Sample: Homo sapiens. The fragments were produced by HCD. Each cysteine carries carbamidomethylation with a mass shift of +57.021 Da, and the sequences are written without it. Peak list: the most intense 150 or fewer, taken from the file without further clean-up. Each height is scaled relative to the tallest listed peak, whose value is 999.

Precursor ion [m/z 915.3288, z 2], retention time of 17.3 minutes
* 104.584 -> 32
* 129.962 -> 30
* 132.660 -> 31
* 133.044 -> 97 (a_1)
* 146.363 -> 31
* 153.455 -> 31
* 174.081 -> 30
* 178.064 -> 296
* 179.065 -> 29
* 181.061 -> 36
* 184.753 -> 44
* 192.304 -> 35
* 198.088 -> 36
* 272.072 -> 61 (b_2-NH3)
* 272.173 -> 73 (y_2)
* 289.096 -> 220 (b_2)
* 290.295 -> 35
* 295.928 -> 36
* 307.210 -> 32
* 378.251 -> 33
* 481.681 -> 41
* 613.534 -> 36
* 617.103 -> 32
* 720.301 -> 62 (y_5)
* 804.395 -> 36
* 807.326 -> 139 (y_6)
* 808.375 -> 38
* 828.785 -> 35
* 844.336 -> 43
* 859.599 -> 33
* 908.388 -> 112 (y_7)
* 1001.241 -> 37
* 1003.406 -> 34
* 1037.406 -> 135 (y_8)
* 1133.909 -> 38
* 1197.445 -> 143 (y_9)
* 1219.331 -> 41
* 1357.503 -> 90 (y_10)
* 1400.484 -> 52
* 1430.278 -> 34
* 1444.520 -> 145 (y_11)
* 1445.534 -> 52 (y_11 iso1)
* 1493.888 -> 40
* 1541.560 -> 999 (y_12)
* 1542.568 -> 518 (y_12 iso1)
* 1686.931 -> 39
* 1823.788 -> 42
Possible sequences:
* CQPSCCETSCCQPR	almost certain
Chemical formula: C66H108N24O27S5; Calculated mass: 1828.6419 Da; Mass error: +0.6 ppm; Explained intensity: 66%; From protein: Keratin-associated protein 1-5 (KRTAP1-5, Q9BYS1); Protein positions: 25-38; Stretches of unproven order: C1-Q2, C10-Q12, P13-R14